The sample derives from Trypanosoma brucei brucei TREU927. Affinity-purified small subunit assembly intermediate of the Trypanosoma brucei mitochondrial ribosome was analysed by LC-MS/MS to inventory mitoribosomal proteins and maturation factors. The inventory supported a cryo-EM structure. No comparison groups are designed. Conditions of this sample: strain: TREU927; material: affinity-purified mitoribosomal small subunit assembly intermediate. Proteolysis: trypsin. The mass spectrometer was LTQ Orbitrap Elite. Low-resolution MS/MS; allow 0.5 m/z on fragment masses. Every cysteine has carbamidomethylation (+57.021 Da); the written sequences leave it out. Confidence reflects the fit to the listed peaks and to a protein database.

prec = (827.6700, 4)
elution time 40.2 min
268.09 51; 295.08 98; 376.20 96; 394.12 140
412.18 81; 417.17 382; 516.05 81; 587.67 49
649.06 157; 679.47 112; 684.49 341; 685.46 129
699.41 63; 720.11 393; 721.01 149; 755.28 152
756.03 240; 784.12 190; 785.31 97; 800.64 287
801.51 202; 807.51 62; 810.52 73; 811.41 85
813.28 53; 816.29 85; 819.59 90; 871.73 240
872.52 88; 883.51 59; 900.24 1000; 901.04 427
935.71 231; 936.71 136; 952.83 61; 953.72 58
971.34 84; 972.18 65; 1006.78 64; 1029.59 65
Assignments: y6 = 699.41, y16^2 = 800.64, y18^2 = 871.73, y19^2 = 900.24, y20^2 = 935.71, y21^2 = 971.34, y22^2 = 1006.78, b12 = 811.41, b14 = 1029.59, b17^2 = 649.06, b19^2 = 720.11, b20^2 = 755.28, b21^2 = 784.12, b22^2 = 819.59, b18^2 or a11 = 684.49
Candidate: GLGGGGGGGAAVAFPVAAAAGAAPSGASATEAEPPKTEK
ID confidence: fairly confident
Alternative assignments: nothing close
Molecular formula: C142H227N41O50
Monoisotopic mass: 3306.6480 Da
Matched intensity: 53%
Cleavages seen: 10 of 38
From protein: 60S ribosomal protein-like (Tb07.26A24.780, Q57X71)
Measured neutral mass: 3306.651 Da